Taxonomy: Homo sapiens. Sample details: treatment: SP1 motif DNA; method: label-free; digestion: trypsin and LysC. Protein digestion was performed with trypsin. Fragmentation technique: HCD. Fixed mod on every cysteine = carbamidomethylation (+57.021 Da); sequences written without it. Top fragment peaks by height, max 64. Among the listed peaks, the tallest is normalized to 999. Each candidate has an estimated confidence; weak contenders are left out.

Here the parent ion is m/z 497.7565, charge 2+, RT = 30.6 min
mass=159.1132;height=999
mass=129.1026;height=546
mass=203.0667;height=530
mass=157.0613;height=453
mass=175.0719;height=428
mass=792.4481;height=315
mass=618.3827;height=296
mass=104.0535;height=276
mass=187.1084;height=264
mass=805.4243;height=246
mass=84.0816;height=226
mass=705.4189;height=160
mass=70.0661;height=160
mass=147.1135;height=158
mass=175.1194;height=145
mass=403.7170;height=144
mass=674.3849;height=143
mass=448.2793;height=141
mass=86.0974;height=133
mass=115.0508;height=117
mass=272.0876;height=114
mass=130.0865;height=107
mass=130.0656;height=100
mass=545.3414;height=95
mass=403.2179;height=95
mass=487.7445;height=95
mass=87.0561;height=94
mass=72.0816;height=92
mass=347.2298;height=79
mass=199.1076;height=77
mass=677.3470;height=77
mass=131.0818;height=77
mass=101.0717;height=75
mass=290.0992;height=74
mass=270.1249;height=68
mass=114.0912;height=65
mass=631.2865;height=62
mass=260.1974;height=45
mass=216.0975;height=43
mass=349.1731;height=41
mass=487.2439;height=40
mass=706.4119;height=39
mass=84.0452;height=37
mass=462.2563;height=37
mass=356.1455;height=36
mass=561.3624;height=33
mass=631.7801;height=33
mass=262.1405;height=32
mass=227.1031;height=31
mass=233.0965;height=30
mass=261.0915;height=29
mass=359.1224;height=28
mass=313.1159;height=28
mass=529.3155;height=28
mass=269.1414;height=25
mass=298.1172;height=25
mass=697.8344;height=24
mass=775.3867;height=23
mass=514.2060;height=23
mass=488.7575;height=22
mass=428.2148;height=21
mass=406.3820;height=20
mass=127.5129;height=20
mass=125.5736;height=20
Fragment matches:
147.1135	y_1
260.1974	y_2
347.2298	y_3
448.2793	y_4
561.3624	y_5
618.3827	y_6
705.4189	y_7
792.4481	y_8
203.0667	b_2
290.0992	b_3
129.1026	y_1-H2O
130.0865	y_1-NH3
272.0876	b_3-H2O
359.1224	b_4-H2O
175.0719	a_2
488.7575	precursor-H2O^2
84.0816	imm K-NH3
86.0974	imm L/I
Proposed peptide: SDSSGLTSLK (near certain, 99%)
Calculated monoisotopic mass: 993.4979 Da | Share of listed intensity explained: 42% | Cleavages seen: 8 of 9 | Source protein: Nucleolar protein 8 (NOL8, Q76FK4) | Species: Homo sapiens | Residues the ladder does not order: S1-D2